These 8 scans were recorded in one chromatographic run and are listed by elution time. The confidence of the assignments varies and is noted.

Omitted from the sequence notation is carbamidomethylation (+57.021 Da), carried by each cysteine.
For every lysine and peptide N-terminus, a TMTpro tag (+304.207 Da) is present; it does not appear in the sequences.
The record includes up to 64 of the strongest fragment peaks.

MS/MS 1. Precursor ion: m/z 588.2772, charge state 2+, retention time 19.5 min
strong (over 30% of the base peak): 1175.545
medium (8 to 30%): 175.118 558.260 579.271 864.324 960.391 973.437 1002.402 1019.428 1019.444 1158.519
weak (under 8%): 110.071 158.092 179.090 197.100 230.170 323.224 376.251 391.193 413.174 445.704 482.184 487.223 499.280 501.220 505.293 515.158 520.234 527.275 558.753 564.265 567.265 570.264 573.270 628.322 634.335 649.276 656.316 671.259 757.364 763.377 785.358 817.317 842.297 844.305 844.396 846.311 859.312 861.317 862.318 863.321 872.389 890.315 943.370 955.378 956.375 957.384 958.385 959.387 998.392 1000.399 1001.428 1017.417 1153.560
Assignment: AEEESER + a sodium ion in place of a proton (+21.982 Da) (site open)
Estimated probability: 75%
Competing matches: none of these [25%]
Fragment matches: 158.092 [y1-NH3], 175.118 [y1], 376.251 [b1], 391.193 [y3], 499.280 [a2], 520.234 [y4], 527.275 [b2], 579.271 [p-H2O²⁺], 628.322 [a3], 649.276 [y5], 656.316 [b3], 757.364 [a4], 785.358 [b4], 844.396 [a5], 872.389 [b5], 973.437 [a6], 1001.428 [b6], 1175.545 [p]

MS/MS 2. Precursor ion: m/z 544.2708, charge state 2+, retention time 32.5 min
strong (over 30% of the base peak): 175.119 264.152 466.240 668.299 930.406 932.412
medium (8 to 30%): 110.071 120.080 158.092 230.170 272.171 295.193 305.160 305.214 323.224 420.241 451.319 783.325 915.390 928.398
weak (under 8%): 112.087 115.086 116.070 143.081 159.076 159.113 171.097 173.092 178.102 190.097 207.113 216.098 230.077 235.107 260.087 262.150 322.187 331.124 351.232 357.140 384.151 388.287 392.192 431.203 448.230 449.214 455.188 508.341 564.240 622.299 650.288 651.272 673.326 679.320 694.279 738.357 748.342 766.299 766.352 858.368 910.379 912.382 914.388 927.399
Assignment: N[Deamidated]SDGSFR
Estimated probability: 99%
PTMs: deamidation on N1
From protein: Plasma membrane calcium-transporting ATPase 1 (Atp2b1, G5E829)
Organism: Mus musculus
Fragment matches: 112.087 [R-NH3 immonium], 120.080 [F immonium], 158.092 [y1-NH3], 175.119 [y1], 207.113 [internal-SF-CO], 235.107 [internal-SF], 260.087 [internal-SDG], 305.160 [y2-NH3], 305.214 [tag ion], 322.187 [y2], 392.192 [y3-NH3], 420.241 [b1], 448.230 [y4-H2O], 449.214 [y4-NH3], 466.240 [y4], 564.240 [y5-NH3], 622.299 [b3], 650.288 [y6-H2O], 651.272 [y6-NH3], 668.299 [y6], 679.320 [b4], 738.357 [a5], 748.342 [b5-H2O], 766.352 [b5]

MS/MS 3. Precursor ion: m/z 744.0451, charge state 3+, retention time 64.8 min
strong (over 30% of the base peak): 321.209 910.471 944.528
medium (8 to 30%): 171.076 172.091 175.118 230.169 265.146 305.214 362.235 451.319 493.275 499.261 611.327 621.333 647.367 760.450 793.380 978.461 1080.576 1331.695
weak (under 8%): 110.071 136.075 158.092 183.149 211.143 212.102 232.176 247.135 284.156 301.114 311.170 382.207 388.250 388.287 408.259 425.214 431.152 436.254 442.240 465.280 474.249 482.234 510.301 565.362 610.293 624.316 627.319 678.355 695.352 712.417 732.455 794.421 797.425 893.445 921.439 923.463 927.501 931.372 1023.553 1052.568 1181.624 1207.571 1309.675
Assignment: GMQGDQGATGLP[Oxidation]GIQGPP[Oxidation]GR
Estimated probability: 70%
Competing matches: none of these [30%]
Fragment matches: 158.092 [y1-NH3], 175.118 [y1], 301.114 [internal-QGD], 305.214 [tag ion], 362.235 [b1], 425.214 [y4-NH3], 442.240 [y4], 465.280 [a2], 482.234 [y5-NH3], 493.275 [b2], 499.261 [y5], 610.293 [y6-NH3], 621.333 [b3], 627.319 [y6], 678.355 [b4], 793.380 [b5], 797.425 [y8], 893.445 [y9-NH3], 910.471 [y9], 921.439 [b6], 978.461 [b7], 1023.553 [y10], 1080.576 [y11], 1181.624 [y12], 1207.571 [b10], 1309.675 [y14]

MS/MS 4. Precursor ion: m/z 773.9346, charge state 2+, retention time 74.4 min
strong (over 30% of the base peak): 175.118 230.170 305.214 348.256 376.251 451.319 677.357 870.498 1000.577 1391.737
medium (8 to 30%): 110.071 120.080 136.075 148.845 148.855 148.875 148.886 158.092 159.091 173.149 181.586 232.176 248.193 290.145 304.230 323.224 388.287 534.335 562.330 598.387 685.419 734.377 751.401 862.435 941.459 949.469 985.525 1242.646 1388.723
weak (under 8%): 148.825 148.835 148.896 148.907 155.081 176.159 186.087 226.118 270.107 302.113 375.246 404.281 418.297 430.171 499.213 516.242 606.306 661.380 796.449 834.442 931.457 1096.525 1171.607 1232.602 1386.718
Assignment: AWDGQSFK
Estimated probability: 90%
PTMs: only the fixed ones
From protein: Ribosomal biogenesis protein LAS1L (Las1l, A2BE28)
Organism: Mus musculus
Fragment matches: 120.080 [F immonium], 158.092 [internal-GQ-CO], 159.091 [W immonium], 186.087 [internal-GQ], 302.113 [internal-WD], 305.214 [tag ion], 348.256 [a1], 376.251 [b1], 451.319 [y1], 534.335 [a2], 562.330 [b2], 598.387 [y2], 677.357 [b3], 685.419 [y3], 734.377 [b4], 796.449 [y4-NH3], 834.442 [a5], 862.435 [b5], 870.498 [y5], 931.457 [b6-H2O], 949.469 [b6], 985.525 [y6], 1171.607 [y7]

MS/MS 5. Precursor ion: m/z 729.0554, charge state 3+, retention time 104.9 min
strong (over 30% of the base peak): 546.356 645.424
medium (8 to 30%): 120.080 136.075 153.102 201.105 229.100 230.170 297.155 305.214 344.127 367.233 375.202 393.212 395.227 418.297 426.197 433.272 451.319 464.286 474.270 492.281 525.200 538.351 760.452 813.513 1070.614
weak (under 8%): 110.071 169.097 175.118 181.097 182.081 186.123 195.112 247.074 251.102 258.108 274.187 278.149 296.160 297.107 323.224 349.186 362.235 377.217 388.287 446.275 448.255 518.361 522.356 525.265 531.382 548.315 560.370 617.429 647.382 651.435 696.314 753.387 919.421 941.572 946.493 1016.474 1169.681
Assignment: GAIVPAQEVPPPTVPMDY
Estimated probability: 99%
PTMs: only the fixed ones
From protein: ATP-citrate synthase (Acly, Q91V92)
Organism: Mus musculus
Fragment matches: 136.075 [Y immonium], 182.081 [y1], 278.149 [internal-PPT-H2O], 296.160 [internal-PPT], 297.107 [y2], 297.155 [internal-PAQ], 305.214 [tag ion], 344.127 [internal-PMD], 362.235 [b1], 393.212 [internal-PPPT], 395.227 [internal-PPTV], 426.197 [internal-PAQE], 433.272 [b2], 492.281 [internal-PPPTV], 518.361 [a3], 525.200 [y4], 525.265 [internal-PAQEV], 546.356 [b3], 617.429 [a4], 645.424 [b4], 813.513 [b6], 919.421 [y8], 941.572 [b7], 1016.474 [y9], 1070.614 [b8], 1169.681 [b9]

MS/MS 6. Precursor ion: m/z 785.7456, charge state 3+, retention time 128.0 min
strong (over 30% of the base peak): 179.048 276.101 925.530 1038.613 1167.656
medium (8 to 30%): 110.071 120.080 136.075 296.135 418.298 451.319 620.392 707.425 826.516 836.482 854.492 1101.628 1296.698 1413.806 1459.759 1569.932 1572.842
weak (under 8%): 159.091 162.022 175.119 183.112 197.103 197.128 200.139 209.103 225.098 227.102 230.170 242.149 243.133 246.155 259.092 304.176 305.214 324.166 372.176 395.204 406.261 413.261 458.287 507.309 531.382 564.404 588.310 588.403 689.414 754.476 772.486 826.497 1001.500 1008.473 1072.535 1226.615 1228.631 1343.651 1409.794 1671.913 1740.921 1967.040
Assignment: TTISFALEEYLVSHAIPC
Estimated probability: 99%
PTMs: only the fixed ones
Fragment matches: 110.071 [H immonium], 120.080 [F immonium], 136.075 [Y immonium], 179.048 [y1], 197.103 [internal-SH-CO], 209.103 [internal-HA], 225.098 [internal-SH], 243.133 [internal-LE], 259.092 [internal-EE], 276.101 [y2], 296.135 [internal-SHA], 305.214 [tag ion], 324.166 [internal-VSH], 372.176 [internal-LEE], 395.204 [internal-VSHA], 406.261 [b1], 507.309 [b2], 620.392 [b3], 689.414 [b4-H2O], 707.425 [b4], 826.497 [a5], 836.482 [b5-H2O], 854.492 [b5], 925.530 [b6], 1038.613 [b7], 1167.656 [b8], 1296.698 [b9], 1459.759 [b10], 1572.842 [b11], 1671.913 [b12], 1740.921 [b13-H2O], 1967.040 [b15]

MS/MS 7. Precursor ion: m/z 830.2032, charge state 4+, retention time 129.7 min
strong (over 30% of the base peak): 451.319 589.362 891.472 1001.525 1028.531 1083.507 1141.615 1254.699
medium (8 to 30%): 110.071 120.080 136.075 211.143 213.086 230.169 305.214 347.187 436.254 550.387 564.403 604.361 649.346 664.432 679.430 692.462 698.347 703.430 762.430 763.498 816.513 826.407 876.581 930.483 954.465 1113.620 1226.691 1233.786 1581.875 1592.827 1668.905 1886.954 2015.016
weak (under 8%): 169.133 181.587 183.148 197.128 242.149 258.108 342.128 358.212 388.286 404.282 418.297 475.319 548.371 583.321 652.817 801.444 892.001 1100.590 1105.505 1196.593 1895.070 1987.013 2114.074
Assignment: no reliable match

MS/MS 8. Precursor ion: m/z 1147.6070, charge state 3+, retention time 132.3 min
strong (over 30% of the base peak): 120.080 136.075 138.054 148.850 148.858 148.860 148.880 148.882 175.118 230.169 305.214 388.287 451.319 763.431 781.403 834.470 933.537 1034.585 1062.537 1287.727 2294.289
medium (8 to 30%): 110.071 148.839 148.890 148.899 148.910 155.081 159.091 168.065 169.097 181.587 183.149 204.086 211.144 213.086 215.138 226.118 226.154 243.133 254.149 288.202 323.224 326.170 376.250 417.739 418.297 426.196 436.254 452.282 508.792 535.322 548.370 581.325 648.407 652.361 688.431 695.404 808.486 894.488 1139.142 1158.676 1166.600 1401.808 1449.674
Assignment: MVLDAVTLNNLEIFLNGTN[Deamidated]GSTEGTLLER isolated at M+1
Estimated probability: 70%
Competing matches: MVLDAVTLNNLEIFLN[Deamidated]GTNGSTEGTLLER isolated at M+1 [15%]
From protein: DNA mismatch repair protein Msh6 (Msh6, P54276)
Organism: Mus musculus
Fragment matches under the best match: 120.080 [F immonium], 175.118 [y1], 305.214 [tag ion], 436.254 [b1], 535.322 [b2], 648.407 [b3], 763.431 [b4], 834.470 [b5], 933.537 [b6], 1034.585 [b7], 1062.537 [y10], 1449.674 [y14]

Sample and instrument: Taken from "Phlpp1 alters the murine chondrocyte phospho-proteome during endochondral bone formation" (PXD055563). This one is from Mus musculus. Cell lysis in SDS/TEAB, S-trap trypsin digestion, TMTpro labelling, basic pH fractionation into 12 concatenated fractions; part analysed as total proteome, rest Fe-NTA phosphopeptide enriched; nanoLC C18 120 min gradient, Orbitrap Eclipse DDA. The sample: material: chondrocytes; extract: total protein (unenriched); fraction: 10. Proteolytic enzyme: trypsin.